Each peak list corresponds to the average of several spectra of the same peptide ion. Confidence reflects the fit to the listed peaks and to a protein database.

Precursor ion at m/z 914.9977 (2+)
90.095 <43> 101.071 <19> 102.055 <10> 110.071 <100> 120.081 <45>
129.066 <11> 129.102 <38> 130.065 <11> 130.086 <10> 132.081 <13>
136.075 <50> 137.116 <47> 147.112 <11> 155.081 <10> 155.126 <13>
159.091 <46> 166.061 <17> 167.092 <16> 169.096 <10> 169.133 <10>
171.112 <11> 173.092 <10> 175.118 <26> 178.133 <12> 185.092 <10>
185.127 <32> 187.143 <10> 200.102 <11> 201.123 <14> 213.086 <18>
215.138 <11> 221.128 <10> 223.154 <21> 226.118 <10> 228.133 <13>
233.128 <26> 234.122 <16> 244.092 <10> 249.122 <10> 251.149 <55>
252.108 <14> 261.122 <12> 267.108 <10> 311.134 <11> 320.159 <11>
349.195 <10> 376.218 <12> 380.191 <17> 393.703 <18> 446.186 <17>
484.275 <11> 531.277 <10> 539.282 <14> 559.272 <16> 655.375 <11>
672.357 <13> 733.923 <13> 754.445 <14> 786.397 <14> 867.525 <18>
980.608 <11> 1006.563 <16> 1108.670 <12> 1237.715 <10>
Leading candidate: ENPDK[Label:13C(6)15N(2)]EQLLVVNLSGR[Label:13C(6)15N(4)] 90%
Modified residues: a heavy SILAC label on K5 and a heavy SILAC label on R16
Chemical formula: C65[13C]12H131N17[15N]6O27
Protein: Tryptophan synthase beta chain (trpB, P0A879)
Residues: 364-379
Species: Escherichia coli
Order taken from the database: E1-N2, P3-K5, V11-G15
Matched peaks:
  101.071 Imm-Q
  102.055 a1
  185.127 y1
  244.092 b2
  539.282 y5-NH3
  655.375 y6
  754.445 y7
  867.525 y8
  980.608 y9
  1108.670 y10
  1237.715 y11

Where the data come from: Biological source: Escherichia coli. Peptide fragmentation: HCD.